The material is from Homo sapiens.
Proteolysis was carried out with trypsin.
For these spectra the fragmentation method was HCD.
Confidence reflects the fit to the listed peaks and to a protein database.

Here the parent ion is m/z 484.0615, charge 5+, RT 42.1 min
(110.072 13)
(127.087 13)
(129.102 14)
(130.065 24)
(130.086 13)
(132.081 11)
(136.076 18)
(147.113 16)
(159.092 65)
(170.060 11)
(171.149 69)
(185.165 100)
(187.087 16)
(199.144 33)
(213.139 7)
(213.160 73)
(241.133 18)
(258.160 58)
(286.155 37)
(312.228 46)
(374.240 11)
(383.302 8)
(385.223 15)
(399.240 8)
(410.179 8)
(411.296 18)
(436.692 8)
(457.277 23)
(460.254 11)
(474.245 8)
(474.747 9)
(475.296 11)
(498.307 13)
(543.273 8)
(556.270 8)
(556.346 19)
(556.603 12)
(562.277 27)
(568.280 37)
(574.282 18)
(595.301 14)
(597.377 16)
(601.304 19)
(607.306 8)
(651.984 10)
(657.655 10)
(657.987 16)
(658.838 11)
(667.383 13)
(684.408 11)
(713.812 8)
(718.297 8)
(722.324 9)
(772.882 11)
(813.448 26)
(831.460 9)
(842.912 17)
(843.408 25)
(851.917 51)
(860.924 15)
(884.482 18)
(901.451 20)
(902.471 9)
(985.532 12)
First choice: IVVVWVGTNNHGHTAEQVTGGIK
Match confidence: strong, 90%
Alternative assignments: none
PTMs: none
Precursor mass error: +2.2 ppm
Neutral mass: 2415.271 Da
Residues whose order the peaks leave open: I1-V2, G7-A15, E16-T19, G20-I22
Annotation: {"Imm-H": 110.072, "y1-H2O": 129.102, "y1-NH3": 130.086, "y1": 147.113, "Imm-W": 159.092, "internal VV-CO": 171.149, "a2": 185.165, "internal VV": 199.144, "b2": 213.160, "internal VW-CO": 258.160, "internal VW": 286.155, "b3": 312.228, "y4": 374.240, "a4": 383.302, "internal VVW": 385.223, "b4": 411.296, "y5-H2O": 457.277, "y6-H2O": 556.346, "y17^3": 574.282, "b5": 597.377, "y18^3": 607.306, "y13-H2O^2": 658.838, "y7-H2O": 684.408, "y15-H2O^2": 772.882, "y8-H2O": 813.448, "y8": 831.460, "y17-H2O^2": 851.917, "y17^2": 860.924, "y9-H2O": 884.482, "y18-H2O^2": 901.451, "y10-H2O": 985.532}